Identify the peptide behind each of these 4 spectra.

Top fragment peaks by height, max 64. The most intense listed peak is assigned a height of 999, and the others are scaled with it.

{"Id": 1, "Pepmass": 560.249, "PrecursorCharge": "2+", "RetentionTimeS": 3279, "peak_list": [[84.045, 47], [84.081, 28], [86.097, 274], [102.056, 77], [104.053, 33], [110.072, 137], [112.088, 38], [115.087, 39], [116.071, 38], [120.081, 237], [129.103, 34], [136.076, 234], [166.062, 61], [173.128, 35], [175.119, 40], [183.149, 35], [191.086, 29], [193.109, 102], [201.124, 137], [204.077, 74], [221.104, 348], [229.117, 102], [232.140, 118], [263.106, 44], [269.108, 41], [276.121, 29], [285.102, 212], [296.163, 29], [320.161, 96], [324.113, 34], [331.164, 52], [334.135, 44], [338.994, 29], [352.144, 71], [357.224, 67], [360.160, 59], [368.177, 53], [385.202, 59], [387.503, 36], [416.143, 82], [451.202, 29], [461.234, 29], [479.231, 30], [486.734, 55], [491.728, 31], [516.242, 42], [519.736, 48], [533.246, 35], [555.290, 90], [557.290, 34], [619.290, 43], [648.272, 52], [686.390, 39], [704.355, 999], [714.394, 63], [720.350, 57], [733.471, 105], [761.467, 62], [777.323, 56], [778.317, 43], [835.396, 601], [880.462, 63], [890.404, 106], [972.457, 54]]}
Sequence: M[Oxidation]HMPRMPGF (prob. 99%)
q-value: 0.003; Neutral mass: 1118.483 Da
Peak annotations:
104.053: imm(M)
110.072: imm(H)
112.088: imm(R-NH3)
120.081: imm(F)
221.104: b2-CH4SO
269.108: int(HM)
285.102: b2
320.161: y3
352.144: b3-CH4SO
385.202: int(MPR)
416.143: b3
451.202: y4
486.734: y8 2+
516.242: int(MPRM)
704.355: y6
835.396: y7
972.457: y8

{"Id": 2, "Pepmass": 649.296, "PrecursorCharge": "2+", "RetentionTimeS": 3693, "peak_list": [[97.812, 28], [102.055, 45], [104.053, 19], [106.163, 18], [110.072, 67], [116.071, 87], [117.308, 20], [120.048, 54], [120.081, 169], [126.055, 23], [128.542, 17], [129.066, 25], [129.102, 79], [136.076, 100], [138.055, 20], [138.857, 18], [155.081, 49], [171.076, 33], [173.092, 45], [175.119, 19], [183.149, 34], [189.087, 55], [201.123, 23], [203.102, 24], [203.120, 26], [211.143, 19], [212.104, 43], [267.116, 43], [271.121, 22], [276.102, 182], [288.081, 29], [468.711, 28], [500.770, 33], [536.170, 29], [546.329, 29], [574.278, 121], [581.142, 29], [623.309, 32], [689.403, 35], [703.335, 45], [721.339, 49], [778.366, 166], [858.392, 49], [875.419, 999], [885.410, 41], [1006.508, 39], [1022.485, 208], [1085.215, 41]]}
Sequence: GAM[Oxidation]FPGFGGMRPG (prob. 99%)
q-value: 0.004; Neutral mass: 1296.577 Da
Peak annotations:
104.053: imm(M)
120.081: imm(F)
129.066: b2
155.081: y2-H2O
173.092: y2
212.104: b3-CH4SO
276.102: b3
574.278: y6
721.339: y7
778.366: y8
858.392: y9-NH3
875.419: y9
1022.485: y10

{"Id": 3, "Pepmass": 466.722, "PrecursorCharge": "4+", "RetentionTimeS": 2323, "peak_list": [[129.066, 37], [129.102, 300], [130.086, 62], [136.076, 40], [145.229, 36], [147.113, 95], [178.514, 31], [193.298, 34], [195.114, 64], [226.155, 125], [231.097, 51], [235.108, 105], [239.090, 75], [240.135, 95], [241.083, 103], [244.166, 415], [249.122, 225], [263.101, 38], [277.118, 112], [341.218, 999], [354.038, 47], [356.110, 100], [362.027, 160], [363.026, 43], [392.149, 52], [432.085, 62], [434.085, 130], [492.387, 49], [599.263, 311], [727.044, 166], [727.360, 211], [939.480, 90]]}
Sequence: KYNQTHYDFDNPPPK (prob. 90%)
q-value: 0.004; Neutral mass: 1862.859 Da
Peak annotations:
129.102: y1-H2O
130.086: y1-NH3
136.076: imm(Y)
147.113: y1
195.114: int(PP)
226.155: y2-H2O
235.108: int(DF-CO)
244.166: y2
263.101: int(DF)
341.218: y3
599.263: b9 2+

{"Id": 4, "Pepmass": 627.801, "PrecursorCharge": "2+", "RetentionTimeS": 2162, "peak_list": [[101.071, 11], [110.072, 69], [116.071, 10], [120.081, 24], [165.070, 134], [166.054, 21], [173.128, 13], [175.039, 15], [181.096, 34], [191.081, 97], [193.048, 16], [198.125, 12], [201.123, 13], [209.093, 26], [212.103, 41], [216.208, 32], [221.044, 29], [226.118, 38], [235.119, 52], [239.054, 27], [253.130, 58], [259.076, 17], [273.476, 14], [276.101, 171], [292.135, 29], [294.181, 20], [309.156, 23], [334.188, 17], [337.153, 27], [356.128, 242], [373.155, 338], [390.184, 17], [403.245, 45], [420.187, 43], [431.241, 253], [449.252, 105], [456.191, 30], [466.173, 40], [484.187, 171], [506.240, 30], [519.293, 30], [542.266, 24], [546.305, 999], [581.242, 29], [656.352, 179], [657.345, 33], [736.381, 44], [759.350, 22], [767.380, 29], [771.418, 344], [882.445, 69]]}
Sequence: [Gln->pyro-Glu]-QPM[Oxidation]QPQPPVHP (prob. 99%)
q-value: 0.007; Neutral mass: 1253.587 Da
Peak annotations:
101.071: imm(Q)
110.072: imm(H)
116.071: y1
181.096: a2
191.081: b2-H2O
198.125: int(QP-CO)
209.093: b2
226.118: int(QP)
235.119: y2-H2O
253.130: y2
276.101: int(M[Oxidation]Q)
294.181: int(PPV)
334.188: y3-H2O
356.128: b3
373.155: int(PM[Oxidation]Q)
420.187: b4-CH4SO
431.241: y4-H2O
449.252: y4
456.191: a4
466.173: b4-H2O
484.187: b4
519.293: int(PQPPV)
546.305: y5
581.242: b5
656.352: int(PQPPVH)
771.418: y7
882.445: y8-NH3

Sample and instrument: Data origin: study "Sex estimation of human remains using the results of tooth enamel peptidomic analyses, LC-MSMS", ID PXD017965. The sample derives from Homo sapiens. Digestion: none; peptides measured without protease treatment. Spectra from Q Exactive.